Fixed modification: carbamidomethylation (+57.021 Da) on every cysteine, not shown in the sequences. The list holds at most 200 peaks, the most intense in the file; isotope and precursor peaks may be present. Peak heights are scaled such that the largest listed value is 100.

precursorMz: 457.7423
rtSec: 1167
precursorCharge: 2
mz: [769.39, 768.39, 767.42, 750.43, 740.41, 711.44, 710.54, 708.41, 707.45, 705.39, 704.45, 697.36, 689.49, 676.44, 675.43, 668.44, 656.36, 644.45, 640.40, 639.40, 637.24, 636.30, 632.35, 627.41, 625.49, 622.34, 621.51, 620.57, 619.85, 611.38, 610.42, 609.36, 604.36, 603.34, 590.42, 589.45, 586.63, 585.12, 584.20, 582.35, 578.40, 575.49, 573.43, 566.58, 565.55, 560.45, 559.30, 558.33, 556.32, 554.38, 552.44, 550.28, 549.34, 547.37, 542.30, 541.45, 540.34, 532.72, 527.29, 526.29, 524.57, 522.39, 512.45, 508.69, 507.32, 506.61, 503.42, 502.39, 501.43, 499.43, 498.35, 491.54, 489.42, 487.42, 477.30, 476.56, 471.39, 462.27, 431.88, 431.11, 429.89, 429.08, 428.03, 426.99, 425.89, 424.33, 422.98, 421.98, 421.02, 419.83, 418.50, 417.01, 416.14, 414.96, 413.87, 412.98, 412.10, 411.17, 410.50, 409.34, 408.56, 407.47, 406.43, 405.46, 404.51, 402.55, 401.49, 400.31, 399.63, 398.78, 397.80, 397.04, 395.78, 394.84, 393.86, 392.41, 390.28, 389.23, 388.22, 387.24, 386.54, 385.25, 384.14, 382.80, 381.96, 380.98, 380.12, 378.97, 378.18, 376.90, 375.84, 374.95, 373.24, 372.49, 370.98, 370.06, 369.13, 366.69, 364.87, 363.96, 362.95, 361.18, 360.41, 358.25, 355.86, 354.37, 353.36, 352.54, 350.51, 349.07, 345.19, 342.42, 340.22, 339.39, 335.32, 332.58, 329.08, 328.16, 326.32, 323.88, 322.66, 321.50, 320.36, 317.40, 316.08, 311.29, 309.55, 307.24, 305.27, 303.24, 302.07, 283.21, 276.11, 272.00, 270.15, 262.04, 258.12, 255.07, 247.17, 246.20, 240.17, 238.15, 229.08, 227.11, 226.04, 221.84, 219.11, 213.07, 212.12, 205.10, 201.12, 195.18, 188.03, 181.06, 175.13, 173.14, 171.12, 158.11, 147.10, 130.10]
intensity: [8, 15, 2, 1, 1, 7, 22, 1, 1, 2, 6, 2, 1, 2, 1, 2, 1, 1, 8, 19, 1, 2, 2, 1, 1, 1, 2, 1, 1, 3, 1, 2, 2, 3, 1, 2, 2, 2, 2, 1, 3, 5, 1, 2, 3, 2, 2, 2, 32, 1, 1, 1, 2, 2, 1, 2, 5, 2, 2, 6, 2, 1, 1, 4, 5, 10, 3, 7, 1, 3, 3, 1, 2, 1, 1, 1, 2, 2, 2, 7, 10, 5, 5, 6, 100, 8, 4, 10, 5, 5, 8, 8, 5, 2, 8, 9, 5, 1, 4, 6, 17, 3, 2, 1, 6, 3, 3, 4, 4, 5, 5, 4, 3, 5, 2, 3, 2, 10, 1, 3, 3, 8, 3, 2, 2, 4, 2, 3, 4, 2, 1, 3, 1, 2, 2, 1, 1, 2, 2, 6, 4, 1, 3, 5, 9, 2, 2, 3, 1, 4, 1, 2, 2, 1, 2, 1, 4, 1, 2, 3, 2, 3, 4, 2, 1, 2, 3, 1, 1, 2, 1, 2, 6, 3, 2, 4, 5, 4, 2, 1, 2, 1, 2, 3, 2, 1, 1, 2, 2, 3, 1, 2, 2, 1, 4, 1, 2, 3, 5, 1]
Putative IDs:
1) GM(ox)AHIIEK, probability 0.99
Modifications: oxidation on M2 | Calculated mass: 913.4691 Da | Matched intensity: 14% | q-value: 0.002 | Protein: Peptidyl-tRNA hydrolase (pth, Q601M5) | Protein positions: 109-116 | Measured neutral mass: 913.470 Da | Order not fixed by the main ion series: G1-M2, A3-I5, I6-E7
What each peak is: 147.10: y1, 389.23: y3, 710.54: y6, 355.86: y6(2+), 205.10: b2, 526.29: b5, 768.39: b7, 639.40: y5 or b6, 390.28: y3+i, 527.29: b5+i, 711.44: y6+i, 769.39: b7+i

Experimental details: The study's record names Mesomycoplasma hyopneumoniae 232 and Mycoplasma feriruminatoris. Whole-proteome label-free shotgun comparison of a slow-growing mycoplasma (M. hyopneumoniae) and a fast-growing one (M. feriruminatoris) to study proteome features linked to growth rate. Cells of each species were grown in their own medium, lysed with urea or SDS buffer, with two biological replicates per condition and species. Recorded for this sample: strain: 232; material: cells; medium: Hayflick medium without glucose with 0.5% sodium pyruvate; time: 48 h growth. The peptides result from digestion with trypsin. The instrument was LTQ Orbitrap Velos, and the fragmentation method was CID. MS2 resolution: low (0.5 m/z tolerance).